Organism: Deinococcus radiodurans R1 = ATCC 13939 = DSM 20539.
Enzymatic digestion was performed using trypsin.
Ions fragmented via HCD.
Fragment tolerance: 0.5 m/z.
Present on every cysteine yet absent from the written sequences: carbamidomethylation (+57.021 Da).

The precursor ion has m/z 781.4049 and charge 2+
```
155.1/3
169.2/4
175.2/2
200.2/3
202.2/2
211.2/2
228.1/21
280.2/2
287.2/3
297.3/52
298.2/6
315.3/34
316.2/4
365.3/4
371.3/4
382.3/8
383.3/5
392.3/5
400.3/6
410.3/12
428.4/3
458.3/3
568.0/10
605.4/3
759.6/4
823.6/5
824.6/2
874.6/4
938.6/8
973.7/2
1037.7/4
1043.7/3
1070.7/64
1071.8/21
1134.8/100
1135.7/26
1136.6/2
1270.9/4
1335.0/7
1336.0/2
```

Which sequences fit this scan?
INSIPVDAM(ox)FSPVR
Assignment confidence: 0.99
Other contenders: -

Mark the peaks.
y_1 = 175.2, y_3 = 371.3, y_4 = 458.3, y_5 = 605.4, y_7 = 823.6, y_8 = 938.6, y_9 = 1037.7, y_10 = 1134.8, y_10++ = 568.0, y_12 = 1335.0, b_2 = 228.1, b_3 = 315.3, b_4 = 428.4, b_2-NH3 = 211.2, b_3-H2O = 297.3, b_4-H2O = 410.3, b_12-H2O = 1270.9, a_2 = 200.2, a_3 = 287.2, a_4 = 400.3, y_7 isotope = 824.6, y_10 isotope = 1135.7, y_12 isotope = 1336.0

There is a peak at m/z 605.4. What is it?
m/z 605.4 is y_5: the last 5 residues (FSPVR), charge 1+.

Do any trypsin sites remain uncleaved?
Count: 0.